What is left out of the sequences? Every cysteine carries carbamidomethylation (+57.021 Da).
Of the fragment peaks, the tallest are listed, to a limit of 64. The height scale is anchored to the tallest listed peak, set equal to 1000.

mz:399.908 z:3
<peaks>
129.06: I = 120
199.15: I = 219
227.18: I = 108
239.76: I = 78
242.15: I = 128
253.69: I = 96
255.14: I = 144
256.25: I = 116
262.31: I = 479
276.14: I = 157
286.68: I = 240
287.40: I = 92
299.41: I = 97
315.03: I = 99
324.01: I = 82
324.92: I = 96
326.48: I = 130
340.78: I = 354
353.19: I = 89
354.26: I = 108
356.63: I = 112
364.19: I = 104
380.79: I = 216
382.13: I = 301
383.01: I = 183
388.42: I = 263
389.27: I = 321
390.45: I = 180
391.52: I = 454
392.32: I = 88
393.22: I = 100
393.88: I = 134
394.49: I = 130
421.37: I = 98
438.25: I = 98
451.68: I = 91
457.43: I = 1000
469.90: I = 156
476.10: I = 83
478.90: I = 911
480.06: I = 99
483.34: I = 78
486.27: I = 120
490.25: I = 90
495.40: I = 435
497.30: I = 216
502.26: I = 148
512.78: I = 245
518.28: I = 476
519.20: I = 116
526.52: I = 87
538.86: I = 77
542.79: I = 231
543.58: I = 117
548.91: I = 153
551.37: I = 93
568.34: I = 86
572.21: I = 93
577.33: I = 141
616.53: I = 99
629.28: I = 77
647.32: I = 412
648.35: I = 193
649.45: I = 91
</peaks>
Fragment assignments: 276.14 (y(2) +EK) | 389.27 (y(3) +I) | 518.28 (y(4) +E) | 647.32 (y(5) +E) | 380.79 (y(6)^2 +L) | 478.90 (y(8)^2 +PV) | 542.79 (y(9)^2 +K) | 242.15 (b(2) +LK) | 438.25 (b(4) +PV) | 551.37 (b(5) +L) | 340.78 (b(6)^2 +E) | 526.52 (b(9)^2 +EIE) | 629.28 (y(5)-18) | 519.20 (y(4) isotope) | 648.35 (y(5) isotope)
Putative peptide: LKPVLEEIEK, probability 99%
Mods: none; Calculated mass: 1196.7016 Da; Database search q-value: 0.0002

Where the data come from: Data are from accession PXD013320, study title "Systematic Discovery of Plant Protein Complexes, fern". Sample: Ceratopteris richardii. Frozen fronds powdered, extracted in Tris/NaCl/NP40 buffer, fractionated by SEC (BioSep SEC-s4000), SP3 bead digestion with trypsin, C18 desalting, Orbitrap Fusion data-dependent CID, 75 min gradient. Conditions of this sample: run type: fraction series; material: frond extract; extract: native extract, size exclusion chromatography. Cleaved with trypsin. The peptides were measured on Orbitrap Fusion. Fragment m/z values are accurate only to about 0.5.